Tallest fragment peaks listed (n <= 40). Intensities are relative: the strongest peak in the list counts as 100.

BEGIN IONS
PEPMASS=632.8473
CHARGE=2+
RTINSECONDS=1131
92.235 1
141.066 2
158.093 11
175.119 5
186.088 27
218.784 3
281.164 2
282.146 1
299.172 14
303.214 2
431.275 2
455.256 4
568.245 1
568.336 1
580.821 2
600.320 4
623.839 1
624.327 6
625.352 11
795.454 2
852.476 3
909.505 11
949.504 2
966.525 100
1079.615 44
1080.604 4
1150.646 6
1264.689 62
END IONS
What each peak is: {"175.12": "y1", "303.21": "y2", "431.28": "y3", "568.34": "y4", "625.35": "y5", "795.45": "y7", "852.48": "y8", "909.51": "y9", "455.26": "y9(2+)", "966.53": "y10", "1079.62": "y11", "1150.65": "y12", "186.09": "b2", "299.17": "b3", "949.50": "y10-17", "281.16": "b3-18", "282.15": "b3-17", "158.09": "a2", "623.84": "precursor-18(2+)", "1264.69": "precursor"}
Candidates:
1) NAIGGGGIGHQKR (prob. 99%)
Calculated monoisotopic mass: 1263.6796 Da | Explained intensity: 93% | Cleavages seen: 11 of 12 | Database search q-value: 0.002 | From protein: ETS translocation variant 3 (ETV3, P41162) | Location: 213-225 | Species: Homo sapiens | Observed mass: 1263.680 Da | Order taken from the database: G7-I8

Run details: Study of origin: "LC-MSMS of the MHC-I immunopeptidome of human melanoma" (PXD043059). In terms of species, the sample is from Homo sapiens. Recorded for this sample: extract: MHC class I immunoprecipitated peptides. Which protease was used? None; the peptides were measured undigested. Instrument | orbitrap.